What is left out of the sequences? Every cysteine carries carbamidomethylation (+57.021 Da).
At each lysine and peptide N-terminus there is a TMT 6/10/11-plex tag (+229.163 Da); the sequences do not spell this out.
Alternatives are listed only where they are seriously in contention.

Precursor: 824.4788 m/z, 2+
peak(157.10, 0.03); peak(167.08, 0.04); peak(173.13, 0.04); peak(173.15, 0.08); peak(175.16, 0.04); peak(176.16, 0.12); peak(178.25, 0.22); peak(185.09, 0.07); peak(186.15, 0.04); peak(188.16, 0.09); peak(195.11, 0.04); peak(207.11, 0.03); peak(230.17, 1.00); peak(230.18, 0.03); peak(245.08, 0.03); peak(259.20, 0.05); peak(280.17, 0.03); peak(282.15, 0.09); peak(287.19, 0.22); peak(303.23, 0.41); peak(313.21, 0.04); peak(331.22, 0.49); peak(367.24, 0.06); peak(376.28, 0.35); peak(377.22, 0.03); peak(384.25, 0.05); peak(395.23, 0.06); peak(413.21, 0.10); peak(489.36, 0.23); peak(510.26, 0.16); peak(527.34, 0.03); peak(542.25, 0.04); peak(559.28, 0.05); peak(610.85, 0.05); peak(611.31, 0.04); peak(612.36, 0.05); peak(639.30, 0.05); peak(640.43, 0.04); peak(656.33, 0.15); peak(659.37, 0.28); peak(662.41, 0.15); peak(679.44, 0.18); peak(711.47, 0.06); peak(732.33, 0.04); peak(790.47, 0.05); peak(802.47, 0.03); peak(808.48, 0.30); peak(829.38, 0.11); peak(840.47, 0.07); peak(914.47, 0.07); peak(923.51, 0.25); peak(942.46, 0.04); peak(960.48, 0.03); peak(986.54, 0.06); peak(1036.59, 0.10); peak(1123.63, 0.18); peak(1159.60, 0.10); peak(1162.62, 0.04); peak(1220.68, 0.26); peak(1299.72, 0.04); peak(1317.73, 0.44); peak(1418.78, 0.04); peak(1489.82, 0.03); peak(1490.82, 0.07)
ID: TPPSIDEW[Trp->Kynurenin]LK (prob. 90%)
Formula: C70[13C]8H124N14[15N]2O22
Precursor error: +8.8 ppm
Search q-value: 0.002
From protein: Molybdopterin converting factor, subunit 2 (Dhaf_0984, B8FYF7)
Location: 9-18
Organism: Desulfitobacterium hafniense
Neutral mass: 1646.943 Da
Residues the ladder does not order: none
Fragment ions:
  157.10 internal PS-28
  167.08 internal PS-18
  185.09 internal PS
  195.11 internal PP
  230.17 whole tag
  245.08 internal DE
  282.15 internal PPS
  303.23 a1
  331.22 b1
  376.28 y1
  395.23 internal PPSI
  413.21 internal PSID
  489.36 y2
  510.26 internal PPSID
  542.25 internal PSIDE
  610.85 y8^2+
  612.36 b4
  639.30 internal PPSIDE
  659.37 y9^2+
  662.41 y3-17
  679.44 y3
  732.33 internal PSIDEW[Trp->Kynurenin]
  790.47 y4-18
  808.48 y4
  840.47 b6
  923.51 y5
  1036.59 y6
  1123.63 y7
  1159.60 b8
  1220.68 y8
  1299.72 y9-18
  1317.73 y9

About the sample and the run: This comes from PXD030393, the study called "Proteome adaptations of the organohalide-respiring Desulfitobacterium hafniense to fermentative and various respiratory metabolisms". The analysed material came from Desulfitobacterium hafniense DCB-2. The proteins had been digested by trypsin. Fragmentation: HCD; instrument: Orbitrap Fusion Lumos.